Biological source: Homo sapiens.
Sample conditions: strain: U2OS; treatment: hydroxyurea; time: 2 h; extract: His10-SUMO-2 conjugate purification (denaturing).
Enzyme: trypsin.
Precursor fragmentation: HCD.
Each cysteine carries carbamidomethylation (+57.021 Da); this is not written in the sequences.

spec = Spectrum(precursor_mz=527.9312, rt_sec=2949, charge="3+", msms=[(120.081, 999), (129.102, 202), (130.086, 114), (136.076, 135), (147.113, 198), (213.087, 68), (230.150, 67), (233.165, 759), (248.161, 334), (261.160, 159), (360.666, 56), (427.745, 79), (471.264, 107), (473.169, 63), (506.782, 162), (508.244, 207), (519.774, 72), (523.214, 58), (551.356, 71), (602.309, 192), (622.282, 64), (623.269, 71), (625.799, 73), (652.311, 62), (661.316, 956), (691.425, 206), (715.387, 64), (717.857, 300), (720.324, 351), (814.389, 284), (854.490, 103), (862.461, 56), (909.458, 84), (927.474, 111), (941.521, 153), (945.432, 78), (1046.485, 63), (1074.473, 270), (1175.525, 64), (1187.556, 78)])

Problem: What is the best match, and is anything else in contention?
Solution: FLACRLTPDMETK, probability 0.99

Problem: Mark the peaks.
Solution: {"y1": 147.113, "y2": 248.161, "y4": 508.244, "y5": 623.269, "y6": 720.324, "y6++": 360.666, "y10++": 625.799, "y11++": 661.316, "y12++": 717.857, "b2": 261.160, "b7": 862.461, "y1-H2O": 129.102, "y1-NH3": 130.086, "y2-H2O": 230.150, "y11-H2O++": 652.311, "a2": 233.165, "int(PD)": 213.087, "int(PDME)": 473.169, "F immonium": 120.081}

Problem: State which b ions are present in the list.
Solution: b2 and b7.

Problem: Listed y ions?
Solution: y1, y2, y4, y5, y6, y10, y11 and y12.

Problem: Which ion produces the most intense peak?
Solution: Ion: F immonium. m/z: 120.081. Corresponds to the immonium ion of phenylalanine.

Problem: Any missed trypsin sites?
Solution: After R5; 1 in total.